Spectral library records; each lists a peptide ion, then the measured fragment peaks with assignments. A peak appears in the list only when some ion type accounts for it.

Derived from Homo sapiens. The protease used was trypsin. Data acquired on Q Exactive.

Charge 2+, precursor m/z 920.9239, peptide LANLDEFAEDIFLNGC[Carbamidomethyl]
172.071	24	int NG
179.048	100	y1
185.128	5	b2
200.138	11	int NL-CO
201.123	9	int LD-CO
228.134	11	int NL
229.117	9	int LD
233.165	22	int IF-CO
236.069	38	y2
261.159	24	int IF
285.155	7	int LNG
299.170	29	b3
333.085	54	y3-NH3
350.112	8	y3
412.253	6	b4
445.184	7	y4-H2O
446.173	34	y4-NH3
463.184	11	int DEFA
593.235	19	y5-NH3
639.300	15	b6-NH3
656.322	8	b6
786.365	10	b7-NH3
803.387	13	b7
821.344	12	y7-NH3
857.410	12	b8-NH3
874.420	13	b8
1003.465	8	b9
1118.497	20	b10
Est. probability: 0.99